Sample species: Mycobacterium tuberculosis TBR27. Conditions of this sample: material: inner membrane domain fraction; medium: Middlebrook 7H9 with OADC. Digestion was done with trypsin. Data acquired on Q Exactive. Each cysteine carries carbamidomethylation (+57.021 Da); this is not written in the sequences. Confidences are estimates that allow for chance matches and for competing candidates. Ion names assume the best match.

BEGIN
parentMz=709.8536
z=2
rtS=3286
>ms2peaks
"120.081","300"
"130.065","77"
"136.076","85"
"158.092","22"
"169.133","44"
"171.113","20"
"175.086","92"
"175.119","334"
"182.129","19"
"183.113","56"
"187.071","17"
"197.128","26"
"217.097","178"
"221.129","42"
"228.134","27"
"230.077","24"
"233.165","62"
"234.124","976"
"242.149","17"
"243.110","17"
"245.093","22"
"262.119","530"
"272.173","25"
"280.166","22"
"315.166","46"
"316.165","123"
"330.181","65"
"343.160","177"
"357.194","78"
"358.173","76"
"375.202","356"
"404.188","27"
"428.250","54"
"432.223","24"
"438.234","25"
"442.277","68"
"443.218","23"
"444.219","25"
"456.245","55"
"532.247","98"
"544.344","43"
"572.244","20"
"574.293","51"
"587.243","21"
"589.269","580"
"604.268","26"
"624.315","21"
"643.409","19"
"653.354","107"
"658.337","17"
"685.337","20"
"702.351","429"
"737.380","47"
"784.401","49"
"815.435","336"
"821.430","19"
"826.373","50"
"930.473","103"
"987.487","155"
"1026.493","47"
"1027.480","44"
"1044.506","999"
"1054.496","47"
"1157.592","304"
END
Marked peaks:
- immonium F, 120.081
- y1-NH3, 158.092
- internal IG, 171.113
- y1, 175.119
- internal IGG, 228.134
- internal ND, 230.077
- a2, 234.124
- internal GAN, 243.110
- b2-NH3, 245.093
- b2, 262.119
- internal IGGD, 343.160
- b3-H2O, 357.194
- b3-NH3, 358.173
- b3, 375.202
- y3, 404.188
- b4, 432.223
- y5, 532.247
- y6-NH3, 572.244
- b6-NH3, 587.243
- y6, 589.269
- b6, 604.268
- y7, 702.351
- y8, 815.435
- y10, 987.487
- y11-H2O, 1026.493
- y11-NH3, 1027.480
- y11, 1044.506
- y12, 1157.592
Match: NFIGGDIIGGANDR, very strong
Explained intensity: 77%; Backbone bonds with an ion: 9 of 13; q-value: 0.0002; Precursor neutral mass: 1417.693 Da; Stretches of unproven order: N1-F2, G5-D6, G10-A11, N12-D13